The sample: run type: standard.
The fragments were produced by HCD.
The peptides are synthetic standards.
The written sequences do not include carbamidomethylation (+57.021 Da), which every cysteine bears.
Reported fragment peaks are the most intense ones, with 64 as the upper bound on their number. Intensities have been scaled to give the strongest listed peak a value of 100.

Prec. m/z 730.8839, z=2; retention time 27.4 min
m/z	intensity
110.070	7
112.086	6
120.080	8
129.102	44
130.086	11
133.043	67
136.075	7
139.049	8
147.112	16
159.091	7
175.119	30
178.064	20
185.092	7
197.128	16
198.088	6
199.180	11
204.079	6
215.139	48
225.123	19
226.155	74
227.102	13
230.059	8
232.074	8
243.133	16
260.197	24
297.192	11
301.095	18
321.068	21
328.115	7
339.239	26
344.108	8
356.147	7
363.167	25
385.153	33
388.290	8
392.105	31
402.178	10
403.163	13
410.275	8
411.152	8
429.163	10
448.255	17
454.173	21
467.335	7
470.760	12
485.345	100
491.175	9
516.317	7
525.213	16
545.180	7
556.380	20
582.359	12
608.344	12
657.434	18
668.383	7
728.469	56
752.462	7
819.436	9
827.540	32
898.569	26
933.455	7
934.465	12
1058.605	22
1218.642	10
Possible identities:
1. ELCCAVATAPKLK: 99%
Molecular formula: C62H109N17O19S2 | Theoretical neutral mass: 1459.7527 Da | Intensity explained: 68% | Order not fixed by the main ion series: E1-L2
Marked peaks: y_1-H2O = 129.102, y_1-NH3 = 130.086, Imm-C(cam) = 133.043, y_1 = 147.112, int(CA-CO) = 204.079, a_2 = 215.139, b_2-H2O = 225.123, int(PK) = 226.155, int(CA) = 232.074, b_2 = 243.133, y_2 = 260.197, int(APK) = 297.192, int(CC) = 321.068, int(PKL) = 339.239, b_3-H2O = 385.153, y_3 = 388.290, int(CCA) = 392.105, int(CAVA) = 402.178, b_3 = 403.163, int(APKL) = 410.275, y_4-H2O = 467.335, y_4 = 485.345, int(CCAV) = 491.175, b_4-H2O = 545.180, y_5 = 556.380, y_6 = 657.434, y_7 = 728.469, y_8 = 827.540, y_9 = 898.569, y_10 = 1058.605, y_11 = 1218.642